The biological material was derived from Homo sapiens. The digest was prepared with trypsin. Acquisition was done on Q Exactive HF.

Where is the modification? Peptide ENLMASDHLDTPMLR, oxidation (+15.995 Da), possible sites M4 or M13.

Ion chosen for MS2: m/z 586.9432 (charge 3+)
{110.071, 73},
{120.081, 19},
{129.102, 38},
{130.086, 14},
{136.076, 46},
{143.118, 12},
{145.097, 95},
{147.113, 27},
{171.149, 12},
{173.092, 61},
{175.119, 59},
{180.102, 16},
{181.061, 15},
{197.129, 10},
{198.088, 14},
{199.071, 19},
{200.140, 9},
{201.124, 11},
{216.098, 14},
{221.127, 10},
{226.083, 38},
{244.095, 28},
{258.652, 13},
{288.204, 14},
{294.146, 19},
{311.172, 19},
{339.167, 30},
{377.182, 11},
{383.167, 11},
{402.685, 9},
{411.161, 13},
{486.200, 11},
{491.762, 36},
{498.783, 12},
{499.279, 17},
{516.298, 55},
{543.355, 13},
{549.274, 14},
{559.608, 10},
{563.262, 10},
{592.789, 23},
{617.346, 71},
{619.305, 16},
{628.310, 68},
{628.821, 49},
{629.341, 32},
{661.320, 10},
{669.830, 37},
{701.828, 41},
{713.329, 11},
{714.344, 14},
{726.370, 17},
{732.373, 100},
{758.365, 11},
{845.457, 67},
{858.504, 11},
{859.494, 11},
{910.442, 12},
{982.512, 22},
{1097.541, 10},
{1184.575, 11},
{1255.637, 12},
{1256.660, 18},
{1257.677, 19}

The site that agrees with y5 at 617.346, y11^2+ at 628.310 and y6 at 732.373 is M4 and not M13. ENLM[+15.9949]ASDHLDTPMLR, modified at M4.

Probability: 0.99
Interpreted peaks: 110.071 imm. H, 175.119 y1, 216.098 a2, 226.083 b2-H2O, 244.095 b2, 258.652 y4^2+, 288.204 y2, 339.167 b3-H2O, 411.161 int. ASDH, 486.200 b4-H2O, 491.762 y8^2+, 516.298 y4, 549.274 y9^2+, 592.789 y10^2+, 617.346 y5, 619.305 y11-H2O^2+, 628.310 y11^2+, 669.830 y12-CH4SO^2+, 701.828 y12^2+, 726.370 y13-CH4SO^2+, 732.373 y6, 758.365 y13^2+, 845.457 y7, 982.512 y8, 1097.541 y9, 1184.575 y10